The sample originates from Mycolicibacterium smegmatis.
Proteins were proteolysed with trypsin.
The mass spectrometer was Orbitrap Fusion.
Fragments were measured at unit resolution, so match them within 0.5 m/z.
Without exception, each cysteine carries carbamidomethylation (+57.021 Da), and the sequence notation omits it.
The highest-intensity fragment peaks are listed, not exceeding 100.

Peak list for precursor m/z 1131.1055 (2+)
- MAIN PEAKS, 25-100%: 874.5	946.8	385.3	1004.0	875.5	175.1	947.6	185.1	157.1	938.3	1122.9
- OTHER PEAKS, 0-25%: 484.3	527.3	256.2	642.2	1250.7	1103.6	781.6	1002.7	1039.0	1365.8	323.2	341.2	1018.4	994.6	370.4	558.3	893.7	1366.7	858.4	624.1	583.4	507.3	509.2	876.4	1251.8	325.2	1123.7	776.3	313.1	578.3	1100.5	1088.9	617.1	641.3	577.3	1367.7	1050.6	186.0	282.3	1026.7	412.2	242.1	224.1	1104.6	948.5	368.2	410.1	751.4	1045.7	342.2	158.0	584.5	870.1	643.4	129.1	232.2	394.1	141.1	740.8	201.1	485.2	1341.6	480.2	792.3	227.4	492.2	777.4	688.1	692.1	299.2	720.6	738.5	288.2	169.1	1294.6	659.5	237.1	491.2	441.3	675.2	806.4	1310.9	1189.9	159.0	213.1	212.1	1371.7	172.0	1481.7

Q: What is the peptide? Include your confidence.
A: ALANPGSVADDFTKPGHVVPLR (confidence 99%)

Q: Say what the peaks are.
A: a2 or y1-H2O = 157.1, y1 = 175.1, b2 = 185.1, b3 = 256.2, y2 = 288.2, y3-NH3 = 368.2, b4 = 370.4, y3 = 385.3, y4 = 484.3, y4 isotope = 485.2, b6-NH3 = 507.3, y5 = 583.4, y6 = 720.6, y14++ = 776.3, y7 = 777.4, b9 = 781.6, y8 = 874.5, y8 isotope = 875.5, y18++ = 946.8, y9 = 1002.7, y19++ = 1004.0, y20++ = 1039.0, y10 = 1103.6, y10 isotope = 1104.6, y11 = 1250.7, y11 isotope = 1251.8, y12 = 1365.8, y12 isotope = 1366.7

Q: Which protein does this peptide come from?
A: Riboflavin biosynthesis protein RibBA (ribAB, I7GAE8), residues 111 to 132.

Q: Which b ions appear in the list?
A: b2, b3, b4 and b9.

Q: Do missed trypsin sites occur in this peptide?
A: None were missed.